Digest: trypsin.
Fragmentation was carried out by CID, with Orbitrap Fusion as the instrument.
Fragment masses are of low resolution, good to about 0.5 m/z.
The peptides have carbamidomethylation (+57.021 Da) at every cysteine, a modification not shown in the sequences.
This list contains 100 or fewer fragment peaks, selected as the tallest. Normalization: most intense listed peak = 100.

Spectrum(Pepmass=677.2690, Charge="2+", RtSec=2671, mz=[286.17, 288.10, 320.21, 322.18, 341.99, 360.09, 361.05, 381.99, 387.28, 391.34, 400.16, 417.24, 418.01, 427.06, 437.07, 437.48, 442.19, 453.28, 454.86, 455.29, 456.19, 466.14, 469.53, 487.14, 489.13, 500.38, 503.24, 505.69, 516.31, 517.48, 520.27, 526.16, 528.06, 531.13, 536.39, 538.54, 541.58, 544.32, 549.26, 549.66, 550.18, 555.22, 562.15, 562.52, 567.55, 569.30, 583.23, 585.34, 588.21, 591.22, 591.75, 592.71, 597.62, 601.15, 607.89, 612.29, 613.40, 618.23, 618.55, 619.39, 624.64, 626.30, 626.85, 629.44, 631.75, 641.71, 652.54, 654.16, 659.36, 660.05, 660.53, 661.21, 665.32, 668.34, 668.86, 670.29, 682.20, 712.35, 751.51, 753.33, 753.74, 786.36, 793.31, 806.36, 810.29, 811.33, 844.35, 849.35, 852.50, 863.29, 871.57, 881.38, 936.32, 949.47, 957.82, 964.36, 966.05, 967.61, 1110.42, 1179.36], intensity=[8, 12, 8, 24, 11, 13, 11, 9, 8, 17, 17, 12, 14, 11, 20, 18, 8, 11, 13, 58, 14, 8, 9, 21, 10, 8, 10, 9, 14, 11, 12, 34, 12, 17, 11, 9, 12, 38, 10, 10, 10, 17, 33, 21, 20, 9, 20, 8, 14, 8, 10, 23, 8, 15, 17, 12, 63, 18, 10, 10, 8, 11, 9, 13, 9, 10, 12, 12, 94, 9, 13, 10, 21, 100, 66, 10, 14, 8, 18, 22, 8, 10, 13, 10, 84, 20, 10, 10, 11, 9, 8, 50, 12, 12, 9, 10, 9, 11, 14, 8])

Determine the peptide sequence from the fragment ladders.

The precursor has m/z 677.2690 and charge 2+, which gives a neutral mass of 1352.523 Da.

y series, C-terminal end first, starting from the mass of water plus a proton (19.018):
y2 322.18: +303.16 = a mass that would fit F + R, or M(+15.99) + R
y3 437.07: +114.89 = D
y5 682.20: +245.13 = a mass that would fit M + N
y6 753.33: +71.13 = A
y7 810.29: +56.96 = G
y8 881.38: +71.09 = A
Beyond the last y ion, up to the whole peptide (MH+): 472.15 = a stretch that the mass alone does not identify

Stepping through the b ions from the N-terminus, beginning from a proton (1.007):
b(n) 360.09: +359.08 = a stretch that the mass alone does not identify
b(n) 544.32: +184.23 = a mass that would fit A + L/I, or P + S
b(n) 601.15: +56.83 = G
b(n) 786.36: +185.21 = a mass that would fit A + N, or G + K/Q
b(n) 1179.36: +393.00 = a stretch that the mass alone does not identify
From the last b ion up to MH+ less water: 156.16 = R

Between the cleavages of b 360.09 and y 881.38, by the precursor mass: 113.07 = L/I
Between the cleavages of b 786.36 and y 682.20, by the precursor mass: 114.02 = N
Between the cleavages of b 786.36 and y 437.07, by the precursor mass: 131.11 = M
Between the cleavages of b 1179.36 and y 322.18, by the precursor mass: 147.00 = perhaps F, or M(+15.99)

That gives {359.08}LAGANMD{147.00}R; these steps do not settle the rest. Leu and Ile weigh the same, so both are written L.

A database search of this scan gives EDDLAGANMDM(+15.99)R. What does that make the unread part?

EDD weighs 359.096, for the gap of 359.08.
M(+15.99) weighs 147.035, for the gap of 147.00.
Calculated mass 1352.534 Da; observed 1352.523 Da.

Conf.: 90%
Other contenders: EDDLAGANM(+15.99)DMR, probability 5%
Annotated peaks (first sequence): 322.18 y(2), 437.07 y(3), 682.20 y(5), 753.33 y(6), 810.29 y(7), 881.38 y(8), 360.09 b(3), 544.32 b(5), 601.15 b(6), 786.36 b(8), 1179.36 b(11), 455.29 b(4)-H2O, 526.16 b(5)-H2O, 583.23 b(6)-H2O, 516.31 a(5), 668.34 prec-H2O++, 456.19 b(4)-H2O isotope, 811.33 y(7) isotope